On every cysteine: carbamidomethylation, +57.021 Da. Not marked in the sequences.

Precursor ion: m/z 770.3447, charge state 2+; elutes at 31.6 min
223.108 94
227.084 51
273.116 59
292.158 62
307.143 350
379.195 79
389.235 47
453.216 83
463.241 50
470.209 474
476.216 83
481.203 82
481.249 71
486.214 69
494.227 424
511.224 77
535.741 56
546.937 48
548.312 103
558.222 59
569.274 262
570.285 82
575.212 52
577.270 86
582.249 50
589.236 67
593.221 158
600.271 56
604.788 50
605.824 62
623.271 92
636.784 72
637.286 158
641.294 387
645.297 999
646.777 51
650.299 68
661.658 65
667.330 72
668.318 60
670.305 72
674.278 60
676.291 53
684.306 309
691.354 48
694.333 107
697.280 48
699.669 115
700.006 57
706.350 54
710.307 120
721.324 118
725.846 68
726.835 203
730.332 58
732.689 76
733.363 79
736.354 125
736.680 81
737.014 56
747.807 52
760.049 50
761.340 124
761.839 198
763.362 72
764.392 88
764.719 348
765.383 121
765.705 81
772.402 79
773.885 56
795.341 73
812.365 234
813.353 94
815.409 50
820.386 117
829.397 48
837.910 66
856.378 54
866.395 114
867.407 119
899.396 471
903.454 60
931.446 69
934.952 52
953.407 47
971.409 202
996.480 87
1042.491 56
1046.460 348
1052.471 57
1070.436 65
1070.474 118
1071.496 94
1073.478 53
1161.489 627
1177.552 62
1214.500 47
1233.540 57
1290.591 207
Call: SYKDFSQDVYCK
Certainty: 0.99
Close rivals: none found
Formula: C68H98N16O23S
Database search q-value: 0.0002
Neutral mass: 1538.675 Da
Order not fixed by the main ion series: none
Peaks accounted for:
307.143,y2
470.209,y3
569.274,y4
684.306,y5
812.365,y6
899.396,y7
1046.460,y8
1161.489,y9
645.297,y10++
726.835,y11++
379.195,b3
494.227,b4
641.294,b5
856.378,b7
971.409,b8
486.214,b8++
1070.474,b9
535.741,b9++
1233.540,b10
697.280,b11++
795.341,y6-NH3
636.784,y10-NH3++
476.216,b4-H2O
623.271,b5-H2O
710.307,b6-H2O
953.407,b8-H2O
1052.471,b9-H2O
223.108,a2
1042.491,a9
761.340,precursor-H2O++
761.839,precursor-NH3++

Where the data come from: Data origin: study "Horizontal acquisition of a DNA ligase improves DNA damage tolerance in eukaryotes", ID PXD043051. Sample origin: Adineta vaga. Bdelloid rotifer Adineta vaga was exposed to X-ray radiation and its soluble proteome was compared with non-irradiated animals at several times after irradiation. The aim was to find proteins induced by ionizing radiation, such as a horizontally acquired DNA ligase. Sample conditions: material: whole animal soluble protein extract. Proteolytic enzyme: trypsin. Instrument for these spectra: timsTOF Pro.